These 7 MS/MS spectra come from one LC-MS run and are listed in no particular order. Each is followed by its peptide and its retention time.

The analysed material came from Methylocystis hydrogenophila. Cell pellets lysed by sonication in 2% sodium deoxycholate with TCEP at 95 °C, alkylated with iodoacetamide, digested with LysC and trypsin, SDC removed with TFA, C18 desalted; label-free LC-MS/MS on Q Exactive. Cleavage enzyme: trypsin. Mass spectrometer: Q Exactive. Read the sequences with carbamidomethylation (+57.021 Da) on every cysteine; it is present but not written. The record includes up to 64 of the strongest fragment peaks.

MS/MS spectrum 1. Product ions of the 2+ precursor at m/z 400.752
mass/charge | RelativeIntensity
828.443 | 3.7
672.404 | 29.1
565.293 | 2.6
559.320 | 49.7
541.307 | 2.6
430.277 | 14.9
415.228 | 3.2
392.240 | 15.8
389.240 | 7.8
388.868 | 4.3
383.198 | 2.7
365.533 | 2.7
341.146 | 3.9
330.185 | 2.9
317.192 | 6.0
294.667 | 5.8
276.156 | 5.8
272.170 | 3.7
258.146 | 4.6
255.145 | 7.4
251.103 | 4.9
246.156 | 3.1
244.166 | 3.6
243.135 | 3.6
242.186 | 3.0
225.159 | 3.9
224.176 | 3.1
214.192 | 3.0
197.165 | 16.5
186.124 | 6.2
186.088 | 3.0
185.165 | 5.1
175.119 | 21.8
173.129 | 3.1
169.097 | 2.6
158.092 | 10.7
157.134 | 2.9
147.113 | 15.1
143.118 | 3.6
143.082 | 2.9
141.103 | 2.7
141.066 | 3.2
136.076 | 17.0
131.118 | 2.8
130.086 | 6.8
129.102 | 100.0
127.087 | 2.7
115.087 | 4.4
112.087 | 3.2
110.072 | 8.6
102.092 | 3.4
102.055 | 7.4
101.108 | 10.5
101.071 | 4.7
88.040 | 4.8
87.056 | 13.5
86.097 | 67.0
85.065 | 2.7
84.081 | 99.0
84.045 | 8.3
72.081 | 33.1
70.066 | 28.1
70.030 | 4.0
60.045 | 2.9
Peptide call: KIEIAAR [99%]
Fragment assignments:
- 84.045: Imm-E-H2O
- 84.081: Imm-K-NH3
- 86.097: Imm-L/I
- 101.108: a1
- 102.055: Imm-E
- 112.087: Imm-R-NH3
- 158.092: y1-NH3
- 175.119: y1
- 214.192: a2
- 224.176: b2-H2O
- 225.159: b2-NH3
- 242.186: b2
- 246.156: y2
- 317.192: y3
- 392.240: precursor-NH3++
- 430.277: y4
- 541.307: y5-H2O
- 559.320: y5
- 672.404: y6
tR = 21.5 min

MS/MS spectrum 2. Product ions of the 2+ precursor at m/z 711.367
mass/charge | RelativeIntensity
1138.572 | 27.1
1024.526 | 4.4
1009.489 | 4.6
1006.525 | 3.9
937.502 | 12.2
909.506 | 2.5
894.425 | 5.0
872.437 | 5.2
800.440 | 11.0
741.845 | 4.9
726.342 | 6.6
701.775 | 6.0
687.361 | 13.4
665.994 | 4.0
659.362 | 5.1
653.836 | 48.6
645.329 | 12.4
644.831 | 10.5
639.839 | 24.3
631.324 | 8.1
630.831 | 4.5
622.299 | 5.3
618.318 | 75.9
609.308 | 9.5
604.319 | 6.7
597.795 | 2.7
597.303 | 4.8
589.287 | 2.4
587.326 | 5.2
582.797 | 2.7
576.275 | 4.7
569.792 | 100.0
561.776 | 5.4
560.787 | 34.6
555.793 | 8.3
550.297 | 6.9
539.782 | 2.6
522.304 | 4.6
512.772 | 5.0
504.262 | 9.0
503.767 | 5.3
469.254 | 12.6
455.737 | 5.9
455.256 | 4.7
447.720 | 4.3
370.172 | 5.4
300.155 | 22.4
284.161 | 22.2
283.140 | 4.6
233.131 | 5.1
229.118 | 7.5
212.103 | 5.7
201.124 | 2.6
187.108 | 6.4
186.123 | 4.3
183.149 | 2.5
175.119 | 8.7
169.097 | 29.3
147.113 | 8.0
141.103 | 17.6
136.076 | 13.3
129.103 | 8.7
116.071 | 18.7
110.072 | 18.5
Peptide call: IDAIHHLHSNPAP [99%]
Fragment assignments:
- 110.072: Imm-H
- 116.071: y1
- 169.097: y2-H2O
- 187.108: y2
- 201.124: a2
- 212.103: NP internal
- 229.118: b2
- 283.140: NPA internal
- 284.161: y3
- 300.155: b3
- 370.172: SNPA internal
- 469.254: b8++
- 503.767: b9-H2O++
- 512.772: b9++
- 522.304: a5
- 550.297: b5
- 560.787: b10-H2O++
- 569.792: b10++
- 609.308: b11-H2O++
- 618.318: b11++
- 622.299: y6
- 644.831: b12-H2O++
- 645.329: b12-NH3++
- 653.836: b12++
- 659.362: a6
- 687.361: b6
- 800.440: b7
- 872.437: y8
- 909.506: a8
- 937.502: b8
- 1006.525: b9-H2O
- 1009.489: y9
- 1024.526: b9
- 1138.572: b10
tR = 31.2 min

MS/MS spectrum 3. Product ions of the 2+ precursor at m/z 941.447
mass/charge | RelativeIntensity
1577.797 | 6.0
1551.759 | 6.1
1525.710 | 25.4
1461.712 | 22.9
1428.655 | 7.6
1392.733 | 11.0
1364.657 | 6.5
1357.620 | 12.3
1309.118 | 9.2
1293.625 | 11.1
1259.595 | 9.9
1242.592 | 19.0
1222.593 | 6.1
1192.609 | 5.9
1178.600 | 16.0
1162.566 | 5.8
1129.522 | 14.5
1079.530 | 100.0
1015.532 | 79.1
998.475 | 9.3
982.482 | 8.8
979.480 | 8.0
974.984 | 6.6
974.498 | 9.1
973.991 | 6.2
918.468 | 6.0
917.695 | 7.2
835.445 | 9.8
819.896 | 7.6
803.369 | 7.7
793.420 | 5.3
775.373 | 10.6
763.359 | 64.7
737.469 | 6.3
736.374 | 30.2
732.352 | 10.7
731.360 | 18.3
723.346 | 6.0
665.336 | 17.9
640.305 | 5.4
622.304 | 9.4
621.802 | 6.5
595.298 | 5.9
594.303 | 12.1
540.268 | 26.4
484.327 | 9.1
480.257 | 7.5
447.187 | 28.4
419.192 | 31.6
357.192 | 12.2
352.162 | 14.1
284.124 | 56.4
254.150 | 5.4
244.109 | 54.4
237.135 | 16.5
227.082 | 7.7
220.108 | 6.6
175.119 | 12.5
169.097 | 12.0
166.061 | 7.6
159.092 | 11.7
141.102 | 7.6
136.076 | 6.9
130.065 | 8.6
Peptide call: WGLPADYPM[Oxidation]VAANYAAR [99%]
Fragment assignments:
- 136.076: Imm-Y
- 141.102: PA-CO internal
- 159.092: Imm-W
- 169.097: PA internal
- 175.119: y1
- 244.109: b2
- 284.124: PAD internal
- 357.192: b3
- 447.187: PADY internal
- 480.257: y4
- 540.268: y10++
- 594.303: y5
- 621.802: y11++
- 622.304: b6-H2O
- 640.305: b6
- 665.336: y6
- 731.360: y14-CH4SO++
- 736.374: y7
- 763.359: y14++
- 775.373: a7
- 803.369: b7
- 819.896: y15++
- 835.445: y8
- 982.482: y9
- 1015.532: y10-CH4SO
- 1079.530: y10
- 1178.600: y11-CH4SO
- 1242.592: y11
- 1293.625: y12-CH4SO
- 1357.620: y12
- 1364.657: y13-CH4SO
- 1428.655: y13
- 1461.712: y14-CH4SO
- 1525.710: y14
tR = 82.5 min

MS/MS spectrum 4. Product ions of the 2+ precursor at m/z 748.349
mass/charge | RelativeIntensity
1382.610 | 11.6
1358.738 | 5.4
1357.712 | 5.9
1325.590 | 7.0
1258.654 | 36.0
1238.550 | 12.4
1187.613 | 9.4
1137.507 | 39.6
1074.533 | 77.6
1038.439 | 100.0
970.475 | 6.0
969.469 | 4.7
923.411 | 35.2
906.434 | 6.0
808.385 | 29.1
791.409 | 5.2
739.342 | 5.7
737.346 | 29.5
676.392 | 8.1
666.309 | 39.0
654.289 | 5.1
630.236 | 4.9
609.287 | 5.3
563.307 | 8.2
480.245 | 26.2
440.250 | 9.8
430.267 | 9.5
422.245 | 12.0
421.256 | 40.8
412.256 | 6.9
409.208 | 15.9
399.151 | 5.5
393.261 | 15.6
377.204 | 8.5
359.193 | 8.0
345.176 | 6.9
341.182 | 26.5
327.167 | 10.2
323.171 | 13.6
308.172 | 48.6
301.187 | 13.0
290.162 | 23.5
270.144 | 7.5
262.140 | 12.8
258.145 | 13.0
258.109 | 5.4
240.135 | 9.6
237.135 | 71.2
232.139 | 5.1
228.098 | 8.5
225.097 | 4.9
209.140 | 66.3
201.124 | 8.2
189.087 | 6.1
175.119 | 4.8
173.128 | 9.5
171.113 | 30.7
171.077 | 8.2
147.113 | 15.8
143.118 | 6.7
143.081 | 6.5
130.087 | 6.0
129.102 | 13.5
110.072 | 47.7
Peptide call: LGSTVDDAAGEAFDK [99%]
Fragment assignments:
- 129.102: y1-H2O
- 130.087: y1-NH3
- 143.081: AA internal
- 143.118: a2
- 147.113: y1
- 171.077: ST-H2O internal
- 171.113: b2
- 173.128: TV-CO internal
- 189.087: ST internal
- 201.124: TV internal
- 240.135: b3-H2O
- 258.109: DAA internal
- 258.145: b3
- 262.140: y2
- 341.182: b4-H2O
- 345.176: GSTV internal
- 359.193: b4
- 409.208: y3
- 440.250: b5-H2O
- 480.245: y4
- 609.287: y5
- 654.289: y13-H2O++
- 666.309: y6
- 737.346: y7
- 739.342: precursor-H2O++
- 808.385: y8
- 923.411: y9
- 1038.439: y10
- 1137.507: y11
- 1238.550: y12
- 1325.590: y13
- 1382.610: y14
tR = 49.4 min

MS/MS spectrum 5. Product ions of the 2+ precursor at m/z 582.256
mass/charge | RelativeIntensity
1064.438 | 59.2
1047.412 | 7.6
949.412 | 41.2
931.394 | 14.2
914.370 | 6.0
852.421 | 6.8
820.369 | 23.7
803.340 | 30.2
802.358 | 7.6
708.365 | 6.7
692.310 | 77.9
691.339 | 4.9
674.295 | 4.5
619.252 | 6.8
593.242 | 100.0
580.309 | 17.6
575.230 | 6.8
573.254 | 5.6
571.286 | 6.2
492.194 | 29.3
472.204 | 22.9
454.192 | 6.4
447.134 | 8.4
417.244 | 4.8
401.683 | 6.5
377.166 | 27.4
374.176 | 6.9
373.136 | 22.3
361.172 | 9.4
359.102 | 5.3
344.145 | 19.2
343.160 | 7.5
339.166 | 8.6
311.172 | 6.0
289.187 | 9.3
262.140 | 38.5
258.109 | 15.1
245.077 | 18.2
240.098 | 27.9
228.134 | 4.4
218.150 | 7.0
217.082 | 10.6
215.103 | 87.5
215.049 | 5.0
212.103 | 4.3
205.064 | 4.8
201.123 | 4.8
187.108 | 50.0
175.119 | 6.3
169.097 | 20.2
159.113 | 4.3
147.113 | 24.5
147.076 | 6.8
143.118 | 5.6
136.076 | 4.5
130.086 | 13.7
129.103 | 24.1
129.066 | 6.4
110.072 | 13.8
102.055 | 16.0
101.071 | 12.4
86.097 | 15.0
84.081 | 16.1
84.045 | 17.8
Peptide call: VDEQVTDDDK [99%]
Fragment assignments:
- 84.045: Imm-E-H2O
- 84.081: Imm-K-NH3
- 101.071: Imm-Q
- 102.055: Imm-E
- 129.103: y1-H2O
- 130.086: y1-NH3
- 147.113: y1
- 187.108: a2
- 201.123: VT internal
- 215.103: b2
- 217.082: TD internal
- 228.134: QV internal
- 240.098: EQ-H2O internal
- 245.077: DE internal
- 258.109: EQ internal
- 262.140: y2
- 344.145: b3
- 373.136: DEQ internal
- 377.166: y3
- 401.683: y7-H2O++
- 447.134: TDDD internal
- 454.192: b4-H2O
- 472.204: b4
- 492.194: y4
- 573.254: precursor-H2O++
- 575.230: y5-H2O
- 593.242: y5
- 674.295: y6-H2O
- 692.310: y6
- 802.358: y7-H2O
- 803.340: y7-NH3
- 820.369: y7
- 931.394: y8-H2O
- 949.412: y8
- 1047.412: y9-NH3
- 1064.438: y9
tR = 15.9 min

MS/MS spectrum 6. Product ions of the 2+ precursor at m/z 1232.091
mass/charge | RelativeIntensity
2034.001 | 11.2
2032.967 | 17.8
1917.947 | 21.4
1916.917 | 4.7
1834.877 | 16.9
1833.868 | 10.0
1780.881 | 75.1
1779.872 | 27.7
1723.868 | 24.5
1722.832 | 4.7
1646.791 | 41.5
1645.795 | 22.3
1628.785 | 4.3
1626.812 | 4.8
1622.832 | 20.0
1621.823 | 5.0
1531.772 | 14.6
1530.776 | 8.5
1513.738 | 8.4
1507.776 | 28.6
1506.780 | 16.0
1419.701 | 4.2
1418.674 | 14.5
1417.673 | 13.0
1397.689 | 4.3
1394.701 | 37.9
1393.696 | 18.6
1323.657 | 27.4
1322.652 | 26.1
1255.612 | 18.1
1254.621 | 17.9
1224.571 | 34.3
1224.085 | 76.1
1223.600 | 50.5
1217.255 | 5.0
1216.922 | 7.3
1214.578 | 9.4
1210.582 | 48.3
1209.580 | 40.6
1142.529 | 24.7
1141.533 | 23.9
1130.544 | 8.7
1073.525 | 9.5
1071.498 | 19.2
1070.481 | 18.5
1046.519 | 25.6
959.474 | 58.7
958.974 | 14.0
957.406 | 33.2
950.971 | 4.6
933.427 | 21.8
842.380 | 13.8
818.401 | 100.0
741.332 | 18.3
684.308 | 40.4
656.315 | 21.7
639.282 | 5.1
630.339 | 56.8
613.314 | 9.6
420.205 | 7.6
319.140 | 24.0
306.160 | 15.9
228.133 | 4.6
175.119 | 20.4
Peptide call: GFNLDHGTDLALYLDGMPLNMR [99%]
Fragment assignments:
- 175.119: y1
- 228.133: NL internal
- 306.160: y2
- 319.140: b3
- 420.205: y3
- 613.314: y5-NH3
- 630.339: y5
- 656.315: a6
- 684.308: b6
- 741.332: b7
- 818.401: y7
- 842.380: b8
- 933.427: y8
- 957.406: b9
- 958.974: y17++
- 1046.519: y9
- 1070.481: b10
- 1141.533: b11
- 1142.529: b11 isotope
- 1209.580: y10
- 1210.582: y10 isotope
- 1223.600: precursor-NH3++
- 1254.621: b12
- 1322.652: y11
- 1323.657: y11 isotope
- 1393.696: y12
- 1417.673: b13
- 1418.674: b13 isotope
- 1506.780: y13
- 1507.776: y13 isotope
- 1513.738: b14-NH3
- 1530.776: b14
- 1531.772: b14 isotope
- 1621.823: y14
- 1628.785: b15-NH3
- 1645.795: b15
- 1646.791: b15 isotope
- 1722.832: y15
- 1779.872: y16
- 1833.868: b17
- 1834.877: b17 isotope
- 1916.917: y17
tR = 108.0 min

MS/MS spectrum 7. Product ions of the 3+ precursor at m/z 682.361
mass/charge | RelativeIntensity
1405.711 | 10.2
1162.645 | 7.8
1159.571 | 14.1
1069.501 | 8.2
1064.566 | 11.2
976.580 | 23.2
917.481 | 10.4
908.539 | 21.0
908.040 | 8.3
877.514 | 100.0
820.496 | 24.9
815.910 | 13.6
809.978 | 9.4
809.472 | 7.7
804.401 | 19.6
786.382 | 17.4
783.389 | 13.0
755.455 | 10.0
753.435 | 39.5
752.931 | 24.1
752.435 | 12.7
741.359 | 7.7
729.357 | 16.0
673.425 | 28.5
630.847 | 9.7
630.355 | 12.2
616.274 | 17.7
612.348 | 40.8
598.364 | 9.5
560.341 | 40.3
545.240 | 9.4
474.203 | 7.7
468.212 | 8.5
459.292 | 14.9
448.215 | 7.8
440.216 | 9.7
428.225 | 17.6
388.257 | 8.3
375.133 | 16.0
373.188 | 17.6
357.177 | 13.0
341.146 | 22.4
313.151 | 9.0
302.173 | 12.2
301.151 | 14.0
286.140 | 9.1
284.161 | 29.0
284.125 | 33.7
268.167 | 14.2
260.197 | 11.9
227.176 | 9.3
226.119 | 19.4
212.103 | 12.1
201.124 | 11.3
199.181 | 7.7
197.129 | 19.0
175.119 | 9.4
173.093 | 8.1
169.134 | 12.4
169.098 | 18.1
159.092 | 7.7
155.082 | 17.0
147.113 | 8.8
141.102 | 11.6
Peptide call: MQDVAALGPGEVGFITAQIK [99%]
Fragment assignments:
- 147.113: y1
- 212.103: GPG internal
- 260.197: y2
- 268.167: LGP internal
- 284.125: PGE internal
- 286.140: DVA internal
- 301.151: TAQ internal
- 341.146: GPGE internal
- 357.177: DVAA internal
- 375.133: b3
- 388.257: y3
- 440.216: PGEVG internal
- 459.292: y4
- 474.203: b4
- 545.240: b5
- 560.341: y5
- 616.274: b6
- 630.355: y12++
- 673.425: y6
- 729.357: b7
- 786.382: b8
- 820.496: y7
- 877.514: y8
- 976.580: y9
- 1069.501: b11
- 1162.645: y11
tR = 99.1 min